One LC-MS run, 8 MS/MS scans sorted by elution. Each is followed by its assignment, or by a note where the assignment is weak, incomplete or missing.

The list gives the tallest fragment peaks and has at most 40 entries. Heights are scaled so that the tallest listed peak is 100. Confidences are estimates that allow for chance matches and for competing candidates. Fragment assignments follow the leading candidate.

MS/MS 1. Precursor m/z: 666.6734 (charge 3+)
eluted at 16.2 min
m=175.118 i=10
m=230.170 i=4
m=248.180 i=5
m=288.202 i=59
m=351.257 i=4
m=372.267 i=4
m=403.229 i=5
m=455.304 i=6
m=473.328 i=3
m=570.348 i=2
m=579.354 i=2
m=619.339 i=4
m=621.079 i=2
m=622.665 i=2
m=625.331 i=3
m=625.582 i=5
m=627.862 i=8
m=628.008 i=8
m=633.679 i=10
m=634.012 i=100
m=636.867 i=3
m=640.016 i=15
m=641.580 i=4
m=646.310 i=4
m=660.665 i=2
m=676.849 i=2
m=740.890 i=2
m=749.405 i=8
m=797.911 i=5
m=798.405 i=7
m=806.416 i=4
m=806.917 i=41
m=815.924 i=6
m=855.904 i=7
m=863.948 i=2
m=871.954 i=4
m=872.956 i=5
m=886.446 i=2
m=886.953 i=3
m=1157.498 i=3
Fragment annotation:
175.118: y1 +R
288.202: y2 +L
403.229: y3 +D
646.310: y5 +QD
372.267: b2++ +[TMT6plex]-K[TMT6plex]R
619.339: b6++
676.849: b7++ +D
855.904: b10++ +QDD
1157.498: y10-H3PO4
455.304: b4-H3PO4++
570.348: b6-H3PO4++
627.862: b7-H3PO4++
749.405: b9-H3PO4++
806.917: b10-H3PO4++
634.012: precursor-H3PO4+++
660.665: precursor-H2O+++
230.170: whole tag
Possible sequences:
  [TMT6plex]-K[TMT6plex]RPS[Phospho]TEDQDDLR (95%)
Theoretical neutral mass: 1996.9985 Da | Mass error: -0.1 ppm | Protein match: Cyclin-dependent kinase inhibitor 1B (cdkn1ba, Q5RGY9) | Species: Danio rerio

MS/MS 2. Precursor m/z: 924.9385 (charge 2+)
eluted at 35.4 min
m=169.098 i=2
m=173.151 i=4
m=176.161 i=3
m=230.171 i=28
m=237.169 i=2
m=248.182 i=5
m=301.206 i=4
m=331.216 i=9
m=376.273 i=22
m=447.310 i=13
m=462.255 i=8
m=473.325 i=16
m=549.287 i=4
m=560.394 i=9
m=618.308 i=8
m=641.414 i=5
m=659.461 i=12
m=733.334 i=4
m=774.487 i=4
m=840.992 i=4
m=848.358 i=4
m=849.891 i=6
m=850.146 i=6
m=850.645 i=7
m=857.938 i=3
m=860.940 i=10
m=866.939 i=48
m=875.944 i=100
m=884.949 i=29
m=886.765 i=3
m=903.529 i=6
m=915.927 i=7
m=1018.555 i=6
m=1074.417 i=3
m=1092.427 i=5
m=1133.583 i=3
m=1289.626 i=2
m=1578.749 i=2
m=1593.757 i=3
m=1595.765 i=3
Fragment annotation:
376.273: y1 +K[TMT6plex]
447.310: y2 +A
560.394: y3 +L
659.461: y4 +V
774.487: y5 +D
903.529: y6 +E
1018.555: y7 +D
1133.583: y8 +D
331.216: b1 +[TMT6plex]-T
462.255: b2 +M
549.287: b3 +S
1289.626: y10-H3PO4
618.308: b4-H3PO4
733.334: b5-H3PO4
848.358: b6-H3PO4
1092.427: b8-H3PO4
875.944: precursor-H3PO4++
915.927: precursor-H2O++
Possible sequences:
  [TMT6plex]-TMSS[Phospho]DDEDVLAK[TMT6plex] (98%)
Theoretical neutral mass: 1847.8630 Da | Mass error: -0.3 ppm | Protein match: Integrator complex subunit 10 (ints10, Q6TNU3) | Species: Danio rerio

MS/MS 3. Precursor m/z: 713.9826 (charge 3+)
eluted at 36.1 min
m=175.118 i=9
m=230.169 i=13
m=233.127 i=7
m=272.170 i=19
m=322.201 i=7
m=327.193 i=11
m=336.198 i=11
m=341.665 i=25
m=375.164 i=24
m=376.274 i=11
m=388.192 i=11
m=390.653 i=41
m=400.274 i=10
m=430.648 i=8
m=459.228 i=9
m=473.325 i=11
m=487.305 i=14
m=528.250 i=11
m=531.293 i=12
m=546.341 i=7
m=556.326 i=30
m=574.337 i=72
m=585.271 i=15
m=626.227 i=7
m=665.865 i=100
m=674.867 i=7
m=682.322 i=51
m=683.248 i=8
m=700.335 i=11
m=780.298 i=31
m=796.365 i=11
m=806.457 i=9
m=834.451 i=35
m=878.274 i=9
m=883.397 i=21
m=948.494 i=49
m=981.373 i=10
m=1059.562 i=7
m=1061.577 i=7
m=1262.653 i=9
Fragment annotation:
175.118: y1 +R
878.274: y8
400.274: b2 +[TMT6plex]-GI
487.305: b3 +S
574.337: b4 +S
834.451: b6 +PY
948.494: b7 +N
1061.577: b8 +L
1262.653: b10 +SN
388.192: y4-H3PO4
459.228: y5-H3PO4
626.227: y6-H3PO4
683.248: y7-H3PO4
780.298: y8-H3PO4
390.653: y8-H3PO4++
981.373: y10-H3PO4
556.326: b4-H2O
546.341: a4
806.457: a6
375.164: internal-PYN
230.169: whole tag
Possible sequences:
  [TMT6plex]-GISSPYNLSNPGS[Phospho]ASGS[Phospho]R (50%)
  [TMT6plex]-GISSPYNLSNPGS[Phospho]AS[Phospho]GSR (50%)
The peaks do not settle the modification site.
Protein match: Desmoplakin-B (dspb, A0A8M9PQ61) | Species: Danio rerio

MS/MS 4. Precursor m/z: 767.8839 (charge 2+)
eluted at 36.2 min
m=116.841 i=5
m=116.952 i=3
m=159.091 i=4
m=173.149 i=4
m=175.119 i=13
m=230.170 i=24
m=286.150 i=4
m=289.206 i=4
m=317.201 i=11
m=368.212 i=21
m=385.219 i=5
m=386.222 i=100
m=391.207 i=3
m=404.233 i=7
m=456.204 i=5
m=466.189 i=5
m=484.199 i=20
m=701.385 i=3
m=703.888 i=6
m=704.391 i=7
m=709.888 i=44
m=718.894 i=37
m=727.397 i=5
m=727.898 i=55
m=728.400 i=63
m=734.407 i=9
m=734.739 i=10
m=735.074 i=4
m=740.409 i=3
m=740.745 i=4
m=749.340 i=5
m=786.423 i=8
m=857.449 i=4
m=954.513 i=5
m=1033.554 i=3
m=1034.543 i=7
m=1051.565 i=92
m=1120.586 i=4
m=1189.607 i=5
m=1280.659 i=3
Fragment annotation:
175.119: y1 +R
786.423: y6
954.513: y8 +PA
1051.565: y9 +P
317.201: b1 +[TMT6plex]-S
484.199: b2 +S[Phospho]
749.340: b5 +PPA
286.150: y2-NH3
1033.554: y9-H2O
1034.543: y9-NH3
1120.586: y10-H3PO4
386.222: b2-H3PO4
466.189: b2-H2O
289.206: a1
456.204: a2
718.894: precursor-H3PO4++
159.091: imm. W
230.170: whole tag
Possible sequences:
  [TMT6plex]-SS[Phospho]PPAPSWLQR (99%)
Theoretical neutral mass: 1533.7544 Da | Mass error: -0.7 ppm | Protein match: G-patch domain and KOW motifs-containing protein (gpkow, Q90X38) | Species: Danio rerio

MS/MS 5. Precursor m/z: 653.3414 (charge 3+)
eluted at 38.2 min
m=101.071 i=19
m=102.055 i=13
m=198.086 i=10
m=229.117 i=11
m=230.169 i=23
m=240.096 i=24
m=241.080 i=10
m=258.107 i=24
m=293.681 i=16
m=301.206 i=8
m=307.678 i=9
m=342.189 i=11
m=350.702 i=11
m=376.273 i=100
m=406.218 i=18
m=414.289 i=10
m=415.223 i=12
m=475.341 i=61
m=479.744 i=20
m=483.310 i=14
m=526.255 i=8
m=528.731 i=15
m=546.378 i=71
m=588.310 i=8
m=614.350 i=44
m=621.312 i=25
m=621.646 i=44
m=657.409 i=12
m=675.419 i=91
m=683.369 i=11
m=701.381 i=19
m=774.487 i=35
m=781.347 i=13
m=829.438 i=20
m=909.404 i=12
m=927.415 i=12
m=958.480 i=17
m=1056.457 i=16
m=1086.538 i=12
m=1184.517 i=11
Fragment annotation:
376.273: y1 +K[TMT6plex]
475.341: y2 +V
546.378: y3 +A
675.419: y4 +E
774.487: y5 +V
301.206: b1 +[TMT6plex]-A
414.289: b2 +L
927.415: b6
1056.457: b7 +E
1184.517: b8 +Q
657.409: y4-H2O
483.310: b3-H3PO4
614.350: b4-H3PO4
701.381: b5-H3PO4
781.347: b5-H2O
829.438: b6-H3PO4
909.404: b6-H2O
958.480: b7-H3PO4
1086.538: b8-H3PO4
229.117: internal-VE
240.096: internal-QE-H2O
258.107: internal-QE
101.071: imm. Q
102.055: imm. E
230.169: whole tag
Possible sequences:
  [TMT6plex]-ALS[Phospho]MSQEQVEAVK[TMT6plex] (99%)
Theoretical neutral mass: 1956.9997 Da | Mass error: +1.3 ppm | Protein match: Nuclear receptor-binding protein 2 (nrbp2b, A0A8M9PXK2) | Species: Danio rerio

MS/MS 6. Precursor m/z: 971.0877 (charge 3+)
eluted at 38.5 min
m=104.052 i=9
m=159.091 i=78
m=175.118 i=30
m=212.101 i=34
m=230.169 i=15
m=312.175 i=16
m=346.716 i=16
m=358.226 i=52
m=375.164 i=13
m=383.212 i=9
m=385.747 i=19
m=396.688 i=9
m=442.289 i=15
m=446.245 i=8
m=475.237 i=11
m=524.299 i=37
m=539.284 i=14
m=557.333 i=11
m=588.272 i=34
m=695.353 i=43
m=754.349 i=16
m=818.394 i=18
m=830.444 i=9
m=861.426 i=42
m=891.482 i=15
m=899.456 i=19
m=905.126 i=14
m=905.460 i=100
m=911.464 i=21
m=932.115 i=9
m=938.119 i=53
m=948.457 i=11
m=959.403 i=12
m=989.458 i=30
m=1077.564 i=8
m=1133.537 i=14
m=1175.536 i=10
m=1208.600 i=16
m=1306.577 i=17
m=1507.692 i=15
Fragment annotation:
175.118: y1 +R
312.175: y2 +H
383.212: y3 +A
695.353: y6 +PNT
959.403: y8 +PS[Phospho]
358.226: b1 +[TMT6plex]-Q
818.394: b5
989.458: b7 +GN
1175.536: b8 +W
1306.577: b9 +M
861.426: y8-H3PO4
948.457: y9-H3PO4
1133.537: y11-H3PO4
1507.692: y14-H3PO4
754.349: y14-H3PO4++
524.299: b3-H3PO4
891.482: b7-H3PO4
1077.564: b8-H3PO4
1208.600: b9-H3PO4
212.101: internal-PN
375.164: internal-PNY
104.052: imm. M
159.091: imm. W
230.169: whole tag
Possible sequences:
  [TMT6plex]-QPS[Phospho]PVGNWMPNYGQSPS[Phospho]PNTAHR (99%)
Theoretical neutral mass: 2910.2513 Da | Mass error: -3.4 ppm | Protein match: Plakophilin 3b (pkp3b, F1QWE6) | Species: Danio rerio

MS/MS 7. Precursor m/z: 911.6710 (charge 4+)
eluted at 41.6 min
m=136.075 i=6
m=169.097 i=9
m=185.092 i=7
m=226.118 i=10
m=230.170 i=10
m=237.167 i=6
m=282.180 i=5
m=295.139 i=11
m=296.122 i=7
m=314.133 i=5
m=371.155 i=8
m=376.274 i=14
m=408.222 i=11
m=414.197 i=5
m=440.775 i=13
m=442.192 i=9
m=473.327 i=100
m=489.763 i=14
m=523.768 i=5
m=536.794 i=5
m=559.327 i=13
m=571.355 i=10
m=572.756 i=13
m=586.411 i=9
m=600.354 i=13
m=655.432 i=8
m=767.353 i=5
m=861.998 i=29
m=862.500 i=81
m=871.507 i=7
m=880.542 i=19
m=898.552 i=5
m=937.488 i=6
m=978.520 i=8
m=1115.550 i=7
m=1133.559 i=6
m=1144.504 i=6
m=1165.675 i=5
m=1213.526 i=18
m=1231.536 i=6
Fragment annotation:
376.274: y1 +K[TMT6plex]
473.327: y2 +P
237.167: y2++
586.411: y3 +L
978.520: y6 +PQS[Phospho]
489.763: y6++
1144.504: b9
1231.536: b10 +S
655.432: y4-H3PO4
880.542: y6-H3PO4
440.775: y6-H3PO4++
937.488: y16-H3PO4++
600.354: b4-H3PO4
767.353: b5-H2O
1133.559: b10-H3PO4
1213.526: b10-H2O
169.097: internal-AP
185.092: internal-SP
226.118: internal-PQ
282.180: internal-PAL
296.122: internal-PSE-H2O
314.133: internal-PSE
371.155: internal-PSEG
442.192: internal-PSEGA
136.075: imm. Y
230.170: whole tag
Possible sequences:
  [TMT6plex]-TSS[Phospho]ISSSNASPSEGAPALSGSYGC[Carbamidomethyl]TPQS[Phospho]LPK[TMT6plex] (35%)
  [TMT6plex]-TS[Phospho]SISSSNASPSEGAPALSGSYGC[Carbamidomethyl]TPQS[Phospho]LPK[TMT6plex] (35%)
  [TMT6plex]-T[Phospho]SSISSSNASPSEGAPALSGSYGC[Carbamidomethyl]TPQS[Phospho]LPK[TMT6plex] (10%)
  something else (20%)
The peaks do not settle the modification site.

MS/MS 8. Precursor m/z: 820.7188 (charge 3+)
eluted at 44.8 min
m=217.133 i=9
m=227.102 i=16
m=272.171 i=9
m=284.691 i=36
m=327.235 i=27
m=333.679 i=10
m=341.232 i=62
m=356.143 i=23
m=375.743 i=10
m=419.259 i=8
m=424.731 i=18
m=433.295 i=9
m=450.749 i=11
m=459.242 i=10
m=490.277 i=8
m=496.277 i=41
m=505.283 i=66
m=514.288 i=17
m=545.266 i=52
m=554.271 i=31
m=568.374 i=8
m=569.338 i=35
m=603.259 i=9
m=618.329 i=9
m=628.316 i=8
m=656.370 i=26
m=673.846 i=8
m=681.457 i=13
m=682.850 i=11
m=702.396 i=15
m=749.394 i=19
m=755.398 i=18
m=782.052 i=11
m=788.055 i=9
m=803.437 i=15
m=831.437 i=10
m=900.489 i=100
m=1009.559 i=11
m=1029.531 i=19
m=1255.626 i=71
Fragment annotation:
272.171: y2 +PR
569.338: y5 +PLS
656.370: y6 +S
803.437: y7 +F
900.489: y8 +P
450.749: y8++
1029.531: y9 +E
1255.626: y11 +PE
628.316: y11++
333.679: b3++ +[TMT6plex]-RLS[Phospho]
603.259: b8++
568.374: b3-H3PO4
284.691: b3-H3PO4++
681.457: b4-H3PO4
341.232: b4-H3PO4++
424.731: b5-H3PO4++
554.271: b8-H3PO4++
788.055: precursor-H3PO4+++
227.102: internal-PE
356.143: internal-PEE
Possible sequences:
  [TMT6plex]-RLS[Phospho]IS[Phospho]SGDPEEPFSPLSPR (95%)
  [TMT6plex]-RLS[Phospho]ISS[Phospho]GDPEEPFSPLSPR (5%)
The peaks do not settle the modification site.
Theoretical neutral mass: 2459.1338 Da | Mass error: +0.3 ppm | Protein match: Lymphocyte specific protein 1 b isoform 1 (lsp1b, A0A0G2KYR2) | Species: Danio rerio

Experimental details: Origin (species): Danio rerio. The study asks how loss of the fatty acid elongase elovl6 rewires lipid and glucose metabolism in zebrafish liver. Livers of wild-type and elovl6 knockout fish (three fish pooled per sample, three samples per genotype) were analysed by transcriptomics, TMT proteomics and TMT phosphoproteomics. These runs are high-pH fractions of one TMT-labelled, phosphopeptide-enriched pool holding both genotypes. Experimental condition: material: liver; extract: IMAC phosphopeptide enrichment; tmt mix: wild type and elovl6 knockout livers. The enzyme used for digestion was trypsin. Fragmentation by HCD; spectra measured on Q Exactive Plus.